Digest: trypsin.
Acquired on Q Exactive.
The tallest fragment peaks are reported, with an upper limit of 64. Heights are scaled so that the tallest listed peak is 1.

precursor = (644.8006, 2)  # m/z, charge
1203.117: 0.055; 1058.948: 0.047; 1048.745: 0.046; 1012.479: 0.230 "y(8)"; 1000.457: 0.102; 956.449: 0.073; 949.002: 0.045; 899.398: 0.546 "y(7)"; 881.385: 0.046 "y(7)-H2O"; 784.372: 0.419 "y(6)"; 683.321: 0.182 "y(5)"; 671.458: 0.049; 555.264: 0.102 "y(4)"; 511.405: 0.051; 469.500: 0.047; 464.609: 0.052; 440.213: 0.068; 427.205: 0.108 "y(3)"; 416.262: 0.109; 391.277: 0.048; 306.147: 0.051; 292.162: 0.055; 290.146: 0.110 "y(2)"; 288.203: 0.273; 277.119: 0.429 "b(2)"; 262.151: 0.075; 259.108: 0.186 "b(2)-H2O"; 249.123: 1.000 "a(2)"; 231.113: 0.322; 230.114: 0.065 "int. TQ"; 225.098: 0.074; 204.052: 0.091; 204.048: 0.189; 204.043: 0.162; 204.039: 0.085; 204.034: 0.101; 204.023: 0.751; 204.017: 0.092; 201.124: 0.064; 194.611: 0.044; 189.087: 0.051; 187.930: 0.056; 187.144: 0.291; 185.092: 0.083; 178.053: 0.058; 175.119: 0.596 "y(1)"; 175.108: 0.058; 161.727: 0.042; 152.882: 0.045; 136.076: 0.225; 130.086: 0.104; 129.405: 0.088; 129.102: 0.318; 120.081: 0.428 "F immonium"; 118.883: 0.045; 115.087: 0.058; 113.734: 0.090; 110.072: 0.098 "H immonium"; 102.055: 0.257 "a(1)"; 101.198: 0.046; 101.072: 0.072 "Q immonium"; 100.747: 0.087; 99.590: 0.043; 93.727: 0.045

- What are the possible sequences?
  - EFLDTQQHDR (prob. 0.99)

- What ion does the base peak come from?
  The signal at m/z 249.123 corresponds to a(2), namely the first 2 residues (EF), charge 1+, minus CO.

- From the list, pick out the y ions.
  y1, y2, y3, y4, y5, y6, y7 and y8.

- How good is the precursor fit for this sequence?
  The m/z calculates to 644.7995, so the error is +1.8 ppm.

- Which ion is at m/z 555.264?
  That peak, m/z 555.264, is y(4): the last 4 residues (QHDR), charge 1+.